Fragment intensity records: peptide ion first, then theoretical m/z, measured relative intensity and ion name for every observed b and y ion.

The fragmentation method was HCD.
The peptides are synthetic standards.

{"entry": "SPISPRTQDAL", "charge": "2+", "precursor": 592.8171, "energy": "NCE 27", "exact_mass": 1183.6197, "mz_values": [132.102,185.092,203.139,298.176,318.166,385.208,400.717,491.751,500.775,527.270,549.301,638.362,703.373,739.410,800.426,867.468,887.458,982.495,1000.542,1053.532,1097.595], "intensity_values": [6.0,30.0,5.0,28.0,2.0,25.0,2.0,21.0,6.0,35.0,32.0,2.0,2.0,1.0,66.0,6.0,100.0,12.0,38.0,11.0,2.0], "annotation": ["y1","b2","y2","b3","y3","b4","y7(2+)","b9(2+)","y9(2+)","b10(2+)","y10(2+)","b6","y6","b7","y7","b8","y8","b9","y9","b10","y10"]}

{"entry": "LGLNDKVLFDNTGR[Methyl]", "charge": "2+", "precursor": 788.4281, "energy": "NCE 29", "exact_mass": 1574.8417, "mz_values": [171.113,189.135,246.156,284.197,347.204,398.240,461.247,468.251,513.267,532.298,576.274,589.812,641.362,646.833,703.375,723.342,731.886,740.430,836.426,853.514,935.495,1000.583,1063.589,1115.609,1178.616,1292.659], "intensity_values": [3.0,3.0,3.0,5.0,3.0,9.0,29.0,3.0,21.0,8.0,18.0,5.0,17.0,21.0,16.0,47.0,23.0,36.0,100.0,19.0,70.0,6.0,26.0,10.0,17.0,7.0], "annotation": ["b2","y1","y2","b3","y3","b4","y4","y8(2+)","b5","y9(2+)","y5","y10(2+)","b6","y11(2+)","y12(2+)","y6","y13(2+)","b7","y7","b8","y8","b9","y9","b10","y10","y11"]}

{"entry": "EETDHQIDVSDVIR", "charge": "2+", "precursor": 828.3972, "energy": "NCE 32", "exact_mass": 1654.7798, "mz_values": [175.119,259.092,288.203,387.271,502.298,589.330,591.317,612.226,635.265,648.831,688.399,699.355,740.285,763.876,803.426,853.369,916.510,968.396,1044.568,1067.464,1181.627,1269.523,1368.591,1397.702], "intensity_values": [28.0,6.0,6.0,42.0,6.0,29.0,57.0,32.0,2.0,14.0,59.0,28.0,40.0,9.0,80.0,18.0,100.0,21.0,81.0,6.0,18.0,10.0,4.0,2.0], "annotation": ["y1","b2","y2","y3","y4","y5","y10(2+)","b5","b11(2+)","y11(2+)","y6","y12(2+)","b6","y13(2+)","y7","b7","y8","b8","y9","b9","y10","b11","b12","y12"]}

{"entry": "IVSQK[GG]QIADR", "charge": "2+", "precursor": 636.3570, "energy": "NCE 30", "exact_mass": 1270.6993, "mz_values": [175.119,213.160,290.146,300.192,361.183,422.735,428.250,474.267,486.765,530.281,579.815,602.326,670.388,798.447,844.464,911.531,972.522,1059.554,1097.595,1158.623], "intensity_values": [13.0,28.0,10.0,4.0,28.0,7.0,1.0,17.0,6.0,76.0,24.0,30.0,4.0,4.0,37.0,4.0,12.0,100.0,1.0,6.0], "annotation": ["y1","b2","y2","b3","y3","y6(2+)","b4","y4","y7(2+)","y8(2+)","y9(2+)","y5","b5","b6","y6","b7","y7","y8","b9","y9"]}

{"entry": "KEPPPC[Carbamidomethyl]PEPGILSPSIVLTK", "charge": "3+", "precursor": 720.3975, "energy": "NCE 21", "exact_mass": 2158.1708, "mz_values": [147.113,248.160,258.145,355.171,355.198,361.245,379.245,403.697,422.761,452.250,460.313,468.218,479.303,516.745,535.845,545.255,549.303,601.797,612.882,658.339,660.429,701.855,709.334,725.929,757.482,805.945,844.514,850.440,854.471,899.974,902.997,935.429,951.524,956.516,957.598,1070.682,1089.503,1127.703,1202.587,1224.756,1315.672,1402.703], "intensity_values": [1.0,2.0,8.0,2.0,4.0,3.0,21.0,2.0,9.0,3.0,2.0,29.0,5.0,4.0,2.0,7.0,2.0,70.0,100.0,49.0,2.0,39.0,27.0,15.0,48.0,2.0,46.0,1.0,3.0,1.0,6.0,39.0,24.0,1.0,42.0,2.0,5.0,4.0,9.0,26.0,2.0,2.0], "annotation": ["y1","y2","b2","b6(2+)","b3","y3","y7(2+)","b7(2+)","y8(2+)","b4","y4","b8(2+)","y9(2+)","b9(2+)","y10(2+)","b10(2+)","b5","b11(2+)","y12(2+)","b12(2+)","y6","b13(2+)","b6","y14(2+)","y7","y15(2+)","y8","b16(2+)","y16(2+)","b17(2+)","y17(2+)","b8","y18(2+)","b18(2+)","y9","y10","b10","y11","b11","y12","b12","b13"]}

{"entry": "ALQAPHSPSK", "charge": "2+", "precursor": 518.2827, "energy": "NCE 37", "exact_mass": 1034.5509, "mz_values": [147.113,185.128,234.145,278.148,313.187,326.674,331.198,362.193,384.224,418.230,426.222,482.764,555.289,652.341,705.368,723.378,851.437,964.521], "intensity_values": [13.0,44.0,13.0,5.0,48.0,15.0,52.0,3.0,6.0,67.0,3.0,4.0,28.0,100.0,14.0,50.0,21.0,1.0], "annotation": ["y1","b2","y2","y5(2+)","b3","y6(2+)","y3","y7(2+)","b4","y4","y8(2+)","y9(2+)","y5","y6","b7","y7","y8","y9"]}

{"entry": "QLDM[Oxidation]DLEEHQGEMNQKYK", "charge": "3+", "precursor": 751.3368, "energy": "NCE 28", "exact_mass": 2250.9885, "mz_values": [147.113,242.150,310.176,563.271,631.801,680.373,696.322,760.844,811.413,817.386,874.899,948.417,997.477,1005.930,1062.472,1125.536], "intensity_values": [13.0,21.7,30.4,17.4,30.4,8.7,43.5,69.6,17.4,47.8,60.9,17.4,39.1,100.0,13.0,13.0], "annotation": ["y1","b2","y2","y9(2+)","y10(2+)","y5","y11(2+)","y12(2+)","y6","y13(2+)","y14(2+)","y15(2+)","y8","y16(2+)","y17(2+)","y9"]}

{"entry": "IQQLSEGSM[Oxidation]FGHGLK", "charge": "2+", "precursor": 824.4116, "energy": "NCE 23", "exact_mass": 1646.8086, "mz_values": [242.150,317.218,370.208,483.293,703.840,767.870,949.456,1078.499,1165.531,1278.615], "intensity_values": [100.0,33.3,100.0,33.3,66.7,33.3,66.7,66.7,100.0,33.3], "annotation": ["b2","y3","b3","b4","y13(2+)","y14(2+)","y9","y10","y11","y12"]}

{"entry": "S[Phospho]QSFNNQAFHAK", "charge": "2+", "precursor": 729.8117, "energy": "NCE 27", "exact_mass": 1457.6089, "mz_values": [147.113,218.150,296.064,355.209,383.096,465.233,502.277,538.767,573.314,582.283,646.313,701.373,815.416,929.459,1076.527,1163.559,1241.474,1312.511], "intensity_values": [16.0,44.0,25.0,60.0,17.0,3.0,43.0,14.0,44.0,49.0,12.0,26.0,46.0,100.0,82.0,56.0,6.0,4.0], "annotation": ["y1","y2","b2","y3","b3","y8(2+)","y4","y9(2+)","y5","y10(2+)","y11(2+)","y6","y7","y8","y9","y10","b10","b11"]}